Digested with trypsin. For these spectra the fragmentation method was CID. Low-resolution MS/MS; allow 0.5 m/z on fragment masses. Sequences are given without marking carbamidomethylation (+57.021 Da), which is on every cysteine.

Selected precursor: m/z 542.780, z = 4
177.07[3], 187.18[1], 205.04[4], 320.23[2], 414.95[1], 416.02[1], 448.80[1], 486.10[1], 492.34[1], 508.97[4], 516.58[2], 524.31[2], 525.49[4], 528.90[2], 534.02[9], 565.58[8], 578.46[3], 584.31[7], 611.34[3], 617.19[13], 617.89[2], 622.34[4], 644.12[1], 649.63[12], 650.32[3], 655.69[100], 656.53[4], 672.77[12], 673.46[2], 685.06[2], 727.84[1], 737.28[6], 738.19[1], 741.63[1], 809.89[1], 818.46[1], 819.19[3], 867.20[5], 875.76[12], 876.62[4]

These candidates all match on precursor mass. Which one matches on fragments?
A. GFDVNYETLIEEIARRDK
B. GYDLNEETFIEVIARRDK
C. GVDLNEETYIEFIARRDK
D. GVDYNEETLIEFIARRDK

Candidate A, GFDVNYETLIEEIARRDK. Matched b and y ions per candidate: 14 for A, 5 for B, 2 for C and 3 for D.

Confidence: very strong
Annotated peaks:
  177.07 a2
  205.04 b2
  320.23 b3
  508.97 y8^2
  565.58 y9^2
  617.19 y15^3
  649.63 y16-H2O^3
  655.69 y16^3
  672.77 y11^2
  875.76 y14^2 or b15^2